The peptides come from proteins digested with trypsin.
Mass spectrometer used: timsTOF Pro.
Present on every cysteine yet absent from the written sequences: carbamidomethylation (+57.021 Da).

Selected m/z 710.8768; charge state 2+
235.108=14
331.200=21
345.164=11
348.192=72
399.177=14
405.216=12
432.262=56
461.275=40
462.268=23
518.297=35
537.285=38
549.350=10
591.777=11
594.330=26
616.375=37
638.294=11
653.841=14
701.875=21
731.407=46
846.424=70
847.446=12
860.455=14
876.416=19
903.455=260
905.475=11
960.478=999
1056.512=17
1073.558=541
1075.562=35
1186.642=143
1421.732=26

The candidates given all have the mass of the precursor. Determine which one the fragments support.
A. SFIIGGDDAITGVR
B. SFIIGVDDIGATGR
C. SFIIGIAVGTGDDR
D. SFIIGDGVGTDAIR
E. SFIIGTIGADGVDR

The answer is A.

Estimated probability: 99%
Peak annotations: 432.262 is y4 | 616.375 is y6 | 731.407 is y7 | 846.424 is y8 | 903.455 is y9 | 960.478 is y10 | 1073.558 is y11 | 537.285 is y11++ | 1186.642 is y12 | 235.108 is b2 | 348.192 is b3 | 461.275 is b4 | 518.297 is b5 | 876.416 is b9 | 701.875 is precursor-H2O++